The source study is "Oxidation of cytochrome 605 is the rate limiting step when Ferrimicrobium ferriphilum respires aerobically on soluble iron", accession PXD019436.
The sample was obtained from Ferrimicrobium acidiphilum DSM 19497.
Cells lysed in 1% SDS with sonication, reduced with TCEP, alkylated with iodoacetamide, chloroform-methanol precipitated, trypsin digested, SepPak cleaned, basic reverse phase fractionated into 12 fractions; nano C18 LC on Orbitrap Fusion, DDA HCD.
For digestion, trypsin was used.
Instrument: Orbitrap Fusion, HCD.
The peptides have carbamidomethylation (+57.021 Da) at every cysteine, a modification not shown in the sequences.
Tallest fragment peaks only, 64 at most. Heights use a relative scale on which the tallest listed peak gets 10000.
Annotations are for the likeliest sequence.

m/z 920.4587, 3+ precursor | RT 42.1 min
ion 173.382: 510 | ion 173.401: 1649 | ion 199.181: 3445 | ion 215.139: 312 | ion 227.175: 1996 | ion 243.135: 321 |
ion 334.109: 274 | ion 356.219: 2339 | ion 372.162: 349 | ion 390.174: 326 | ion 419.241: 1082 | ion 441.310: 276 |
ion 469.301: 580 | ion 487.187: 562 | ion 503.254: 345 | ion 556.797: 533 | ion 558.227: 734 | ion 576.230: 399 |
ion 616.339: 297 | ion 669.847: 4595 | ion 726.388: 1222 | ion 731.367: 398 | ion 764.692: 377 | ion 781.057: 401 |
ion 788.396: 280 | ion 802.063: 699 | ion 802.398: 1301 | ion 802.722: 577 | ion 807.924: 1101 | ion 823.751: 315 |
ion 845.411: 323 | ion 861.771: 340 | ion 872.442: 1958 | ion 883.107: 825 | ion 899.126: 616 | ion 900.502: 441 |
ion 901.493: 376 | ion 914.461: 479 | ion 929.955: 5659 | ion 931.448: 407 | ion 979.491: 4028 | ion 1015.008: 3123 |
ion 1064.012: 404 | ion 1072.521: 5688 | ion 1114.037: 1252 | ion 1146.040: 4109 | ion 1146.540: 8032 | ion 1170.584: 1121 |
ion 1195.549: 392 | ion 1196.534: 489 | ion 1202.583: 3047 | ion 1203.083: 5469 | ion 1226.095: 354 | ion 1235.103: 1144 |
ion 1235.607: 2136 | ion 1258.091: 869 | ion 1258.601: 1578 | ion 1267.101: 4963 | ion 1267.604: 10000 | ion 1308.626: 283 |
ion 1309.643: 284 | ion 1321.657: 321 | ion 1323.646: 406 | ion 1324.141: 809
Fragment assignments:
mz,ion
419.241,y3 +RPF
900.502,y7
556.797,y9++ +PD
669.847,y11++ +PE
726.388,y12++ +I
807.924,y13++ +Y
872.442,y14++ +E
929.955,y15++ +D
979.491,y16++ +V
1015.008,y17++ +A
1072.521,y18++ +D
1146.040,y19++ +M[Oxidation]
1202.583,y20++ +L
1267.101,y21++ +E
1323.646,y22++ +I
227.175,b2 +II
356.219,b3 +E
469.301,b4 +L
616.339,b5 +M[Oxidation]
731.367,b6 +D
802.398,b7 +A
1321.657,y11-NH3
1064.012,y18-NH3++
1114.037,y19-CH4SO++
1170.584,y20-CH4SO++
1235.103,y21-CH4SO++
1258.091,y21-H2O++
1258.601,y21-NH3++
199.181,a2
441.310,a4
899.126,precursor-CH4SO+++
914.461,precursor-H2O+++
215.139,internal-IE-CO
243.135,internal-IE
334.109,internal-M[Oxidation]DA
372.162,internal-ELM[Oxidation]-H2O
390.174,internal-ELM[Oxidation]
503.254,internal-IELM[Oxidation]
1146.540,y19++ iso1
1203.083,y20++ iso1
1235.607,y21-CH4SO++ iso1
1267.604,y21++ iso1
1324.141,y22++ iso1
ID: IIELM[Oxidation]DAVDEYIPEPDRPLDRPF - 99%
Mods: oxidation on M5 | Calculated monoisotopic mass: 2758.3524 Da | Share of listed intensity explained: 89% | Cleavages seen: 15 of 22 | Protein: Elongation factor Tu (tuf, A0A0D8FWX0) | Location: 190-212 | Taxon: Ferrimicrobium acidiphilum | Peptide ends: one end was not made by the enzyme | Stretches of unproven order: P13-E14, P15-D16, R17-D20, R21-F23